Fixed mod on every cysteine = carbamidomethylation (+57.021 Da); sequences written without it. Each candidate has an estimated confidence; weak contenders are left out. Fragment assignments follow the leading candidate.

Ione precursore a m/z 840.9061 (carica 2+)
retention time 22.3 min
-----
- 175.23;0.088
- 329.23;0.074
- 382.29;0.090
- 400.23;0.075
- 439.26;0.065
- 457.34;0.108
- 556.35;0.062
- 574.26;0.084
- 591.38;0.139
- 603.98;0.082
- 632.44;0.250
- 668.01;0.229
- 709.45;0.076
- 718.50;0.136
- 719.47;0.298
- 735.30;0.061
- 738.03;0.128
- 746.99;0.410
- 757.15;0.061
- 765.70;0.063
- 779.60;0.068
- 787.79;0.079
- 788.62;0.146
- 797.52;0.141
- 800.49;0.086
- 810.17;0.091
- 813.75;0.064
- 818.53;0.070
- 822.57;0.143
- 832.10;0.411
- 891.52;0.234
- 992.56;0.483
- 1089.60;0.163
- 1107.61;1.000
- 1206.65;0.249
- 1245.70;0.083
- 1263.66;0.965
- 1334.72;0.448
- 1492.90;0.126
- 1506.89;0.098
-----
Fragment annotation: 175.23 = y1+, 591.38 = y5+, 719.47 = y6+, 891.52 = y8+, 992.56 = y9+, 1107.61 = y10+, 1206.65 = y11+, 603.98 = y11++, 1263.66 = y12+, 632.44 = y12++, 1334.72 = y13+, 668.01 = y13++, 718.50 = y14++, 1492.90 = y15+, 746.99 = y15++, 797.52 = y16++, 574.26 = b7+, 1506.89 = b16+, 1089.60 = y10-H2O+, 1245.70 = y12-H2O+, 709.45 = y14-H2O++, 738.03 = y15-H2O++, 788.62 = y16-H2O++, 329.23 = b4-H2O+, 400.23 = b5-H2O+, 457.34 = b6-H2O+, 556.35 = b7-H2O+, 832.10 = p-H2O++
Peptide call: STGTAGVDTGDKSTLDR [99%]
Molecular formula: C66H113N21O30 | Intensity explained: 88% | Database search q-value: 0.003 | Specificity: one end was not made by the enzyme | Order not shown by the fragments: G10-D11, S13-D16

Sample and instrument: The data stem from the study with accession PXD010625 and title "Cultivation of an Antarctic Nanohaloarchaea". Cell pellet bead-beaten in RIPA buffer; proteins separated on 3-8% Tris-acetate gel, silver-stained, sliced by size range, reduced, alkylated, trypsin-digested in gel; nanoLC-MS/MS on Orbitrap Fusion Lumos. Experimental condition: run type: fraction series; organism: Candidatus Nanohaloarchaeum antarcticus with Halorubrum lacusprofundi (enrichment co-culture); material: cells (whole cell protein extract); extract: SDS-PAGE gel slice, in-gel trypsin digest; fraction: gel slice 52-95 kDa. The digesting enzyme was trypsin. MS/MS acquired on Orbitrap Fusion Lumos. Fragment tolerance: 0.5 m/z.